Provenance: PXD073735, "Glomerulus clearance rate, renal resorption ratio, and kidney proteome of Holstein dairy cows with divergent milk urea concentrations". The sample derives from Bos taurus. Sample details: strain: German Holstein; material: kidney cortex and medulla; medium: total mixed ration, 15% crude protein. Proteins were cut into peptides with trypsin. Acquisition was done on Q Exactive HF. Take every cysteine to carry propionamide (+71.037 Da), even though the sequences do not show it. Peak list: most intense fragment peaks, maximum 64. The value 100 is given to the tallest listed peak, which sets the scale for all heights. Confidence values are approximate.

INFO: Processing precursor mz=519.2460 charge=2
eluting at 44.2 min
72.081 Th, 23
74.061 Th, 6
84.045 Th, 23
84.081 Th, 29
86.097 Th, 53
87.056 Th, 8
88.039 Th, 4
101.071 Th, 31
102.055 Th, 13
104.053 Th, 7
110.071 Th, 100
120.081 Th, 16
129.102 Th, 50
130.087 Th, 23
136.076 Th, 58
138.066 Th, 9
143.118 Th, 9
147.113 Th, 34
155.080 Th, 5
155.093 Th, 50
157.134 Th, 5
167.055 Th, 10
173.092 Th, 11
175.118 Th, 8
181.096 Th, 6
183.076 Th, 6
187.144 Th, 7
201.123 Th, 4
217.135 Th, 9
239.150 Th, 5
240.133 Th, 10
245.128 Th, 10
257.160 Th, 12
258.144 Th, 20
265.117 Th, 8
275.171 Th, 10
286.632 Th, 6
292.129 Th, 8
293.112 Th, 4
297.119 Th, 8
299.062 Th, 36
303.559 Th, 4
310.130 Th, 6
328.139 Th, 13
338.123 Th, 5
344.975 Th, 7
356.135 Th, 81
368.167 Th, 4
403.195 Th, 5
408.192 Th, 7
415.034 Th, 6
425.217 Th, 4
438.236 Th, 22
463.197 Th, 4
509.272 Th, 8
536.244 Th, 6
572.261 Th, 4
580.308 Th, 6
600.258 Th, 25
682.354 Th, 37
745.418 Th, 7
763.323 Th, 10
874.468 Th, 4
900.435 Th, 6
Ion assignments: 147.11 [y1], 275.17 [y2], 438.24 [y3], 682.35 [y5], 900.44 [y6], 356.14 [b2], 600.26 [b4], 763.32 [b5], 129.10 [y1-H2O], 130.09 [y1-NH3], 257.16 [y2-H2O], 258.14 [y2-NH3], 338.12 [b2-H2O], 328.14 [a2], 572.26 [a4], 217.14 [int(PF-CO)], 245.13 [int(PF)], 292.13 [int(YQ)], 408.19 [int(PFY)], 463.20 [int(W(diox)PF)], 84.05 [Imm-Q-NH3], 84.08 [Imm-K-NH3], 101.07 [Imm-Q], 110.07 [Imm-H], 120.08 [Imm-F], 136.08 [Imm-Y]
Rank 1: HW(diox)PFYQK, probability 90%
Modified residues: dioxidation on W2
Monoisotopic mass: 1036.4767 Da
Stretches of unproven order: P3-F4